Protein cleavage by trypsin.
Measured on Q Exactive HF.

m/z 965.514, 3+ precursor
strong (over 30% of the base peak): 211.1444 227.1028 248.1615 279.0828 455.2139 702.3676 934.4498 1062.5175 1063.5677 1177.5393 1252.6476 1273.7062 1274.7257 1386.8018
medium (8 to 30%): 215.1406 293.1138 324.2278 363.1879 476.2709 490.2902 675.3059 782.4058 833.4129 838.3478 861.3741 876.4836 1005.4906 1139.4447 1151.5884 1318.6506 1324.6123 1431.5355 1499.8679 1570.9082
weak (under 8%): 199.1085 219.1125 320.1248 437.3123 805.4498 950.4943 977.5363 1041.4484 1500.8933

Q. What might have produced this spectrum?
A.
1. LTIWMHPAIPLILAFDGATMPEIDTK (prob. 99%)

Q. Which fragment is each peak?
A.
199.11	int PE-CO
211.14	int IP
215.14	b2
219.11	int AF
227.10	int PE
248.16	y2
320.12	int FDG
324.23	int IPL
363.19	y3
437.31	int IPLI
455.21	int PEID
476.27	y4
702.37	y6
782.41	b6
833.41	y7
934.45	y8
950.49	b8
1005.49	y9
1062.52	y10
1063.57	b9
1177.54	y11
1273.71	b11
1324.61	y12
1386.80	b12
1499.87	b13
1570.91	b14
Likely also present: M(ox)MPEYGLDGEYELVTSSTAAMLTELK (3+, m/z 965.78): b2 279.08, y4 490.29, y7 805.45, b7 838.35, y8 876.48, y9 977.54, b10 1139.44, y12 1252.65